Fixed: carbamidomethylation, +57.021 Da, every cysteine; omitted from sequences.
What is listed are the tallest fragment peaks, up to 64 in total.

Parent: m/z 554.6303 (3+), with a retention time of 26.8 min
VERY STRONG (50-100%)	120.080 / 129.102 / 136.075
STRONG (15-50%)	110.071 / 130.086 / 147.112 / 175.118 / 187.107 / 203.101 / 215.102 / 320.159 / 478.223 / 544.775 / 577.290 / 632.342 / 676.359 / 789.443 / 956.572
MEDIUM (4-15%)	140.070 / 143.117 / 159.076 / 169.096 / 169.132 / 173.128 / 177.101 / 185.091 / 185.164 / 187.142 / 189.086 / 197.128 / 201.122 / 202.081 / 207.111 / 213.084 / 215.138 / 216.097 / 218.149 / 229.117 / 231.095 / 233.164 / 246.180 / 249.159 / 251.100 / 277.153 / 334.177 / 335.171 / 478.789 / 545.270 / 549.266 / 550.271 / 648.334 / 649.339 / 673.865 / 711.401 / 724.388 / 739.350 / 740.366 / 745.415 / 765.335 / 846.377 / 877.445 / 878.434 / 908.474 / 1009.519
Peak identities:
120.080 → imm F
129.102 → y1-H2O
130.086 → y1-NH3
147.112 → y1
187.107 → a2
215.102 → b2
216.097 → internal TGG
246.180 → y2
478.789 → y9²⁺
550.271 → b11-H2O²⁺
673.865 → y13²⁺
724.388 → y14²⁺
956.572 → y9
Candidates, best first:
1) VDTGGFEPVKSEGIVK (confidence 0.85)
Modifications: none; Calculated monoisotopic mass: 1660.8672 Da; Mass error: +1.1 ppm; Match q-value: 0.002; Termini: one end was not made by the enzyme; Order taken from the database: V1-D2, G4-E7, P8-I14

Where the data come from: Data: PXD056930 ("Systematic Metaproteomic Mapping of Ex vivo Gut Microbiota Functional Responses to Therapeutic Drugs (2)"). enzyme=trypsin. Spectra were recorded on Orbitrap Exploris 480 using HCD fragmentation.